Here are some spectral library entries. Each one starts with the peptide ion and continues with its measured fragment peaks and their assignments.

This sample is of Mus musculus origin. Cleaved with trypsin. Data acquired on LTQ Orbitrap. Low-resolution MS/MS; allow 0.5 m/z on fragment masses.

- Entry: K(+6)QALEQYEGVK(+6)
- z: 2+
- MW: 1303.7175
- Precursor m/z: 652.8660
mass/charge,Abundance,ion
245.23,4,b2-H2O
300.26,4,
309.24,6,y3
387.53,4,
389.15,8,
405.46,5,
406.58,3,
422.28,92,
423.37,95,
424.38,100,
503.85,3,
520.08,7,
521.32,4,
522.34,5,
530.11,4,
573.44,7,
576.21,7,b5
576.86,20,b10^2 or y10-H2O^2
580.64,25,
601.35,8,y5
607.17,6,
607.97,9,
615.70,4,
616.89,52,
618.33,5,
634.48,50,
635.34,56,
642.70,6,
643.59,36,p-H2O^2
644.46,15,
729.41,7,y6
858.39,8,y7
971.73,7,
995.94,5,
996.54,5,b8
1042.43,28,y9
1152.46,9,b10
1153.64,8,b10 isotope
1169.74,5,
1170.56,12,y10
Certainty: 0.99